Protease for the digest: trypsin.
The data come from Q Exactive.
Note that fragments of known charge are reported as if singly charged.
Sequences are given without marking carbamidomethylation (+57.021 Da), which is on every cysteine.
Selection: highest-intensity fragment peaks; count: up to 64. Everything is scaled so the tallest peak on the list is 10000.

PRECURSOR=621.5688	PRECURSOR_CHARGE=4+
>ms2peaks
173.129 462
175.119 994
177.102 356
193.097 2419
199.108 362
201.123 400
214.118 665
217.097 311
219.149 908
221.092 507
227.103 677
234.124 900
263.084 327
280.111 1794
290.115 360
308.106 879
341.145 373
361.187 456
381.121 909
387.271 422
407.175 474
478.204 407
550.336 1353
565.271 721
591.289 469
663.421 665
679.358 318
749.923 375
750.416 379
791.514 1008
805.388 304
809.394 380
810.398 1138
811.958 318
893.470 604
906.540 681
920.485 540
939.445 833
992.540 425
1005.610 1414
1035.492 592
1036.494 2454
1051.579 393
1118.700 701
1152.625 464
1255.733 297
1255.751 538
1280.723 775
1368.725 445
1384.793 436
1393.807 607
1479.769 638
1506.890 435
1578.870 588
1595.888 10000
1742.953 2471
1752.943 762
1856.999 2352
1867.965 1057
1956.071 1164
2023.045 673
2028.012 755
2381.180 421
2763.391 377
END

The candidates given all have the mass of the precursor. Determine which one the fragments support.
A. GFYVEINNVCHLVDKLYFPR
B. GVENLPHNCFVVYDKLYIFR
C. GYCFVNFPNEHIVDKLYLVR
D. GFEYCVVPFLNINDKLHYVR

Option C, GYCFVNFPNEHIVDKLYLVR. Matches among the b and y ions: 2 for A, 1 for B, 17 for C and 2 for D.

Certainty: 0.99
Peak assignments: 175.119 [y1]; 387.271 [y3]; 550.336 [y4]; 663.421 [y5]; 791.514 [y6]; 906.540 [y7]; 1005.610 [y8]; 1118.700 [y9]; 1255.751 [y10]; 1384.793 [y11]; 749.923 [y12(2+)]; 1595.888 [y13]; 1742.953 [y14]; 1856.999 [y15]; 1956.071 [y16]; 221.092 [b2]; 381.121 [b3]; 1578.870 [y13-NH3]; 920.485 [y15-NH3(2+)]; 193.097 [a2]; 214.118 [internal-VN]; 280.111 [internal-CF-CO]; 308.106 [internal-CF]; 341.145 [internal-PNE]; 361.187 [internal-FVN]; 407.175 [internal-CFV]; 478.204 [internal-PNEH]; 591.289 [internal-PNEHI]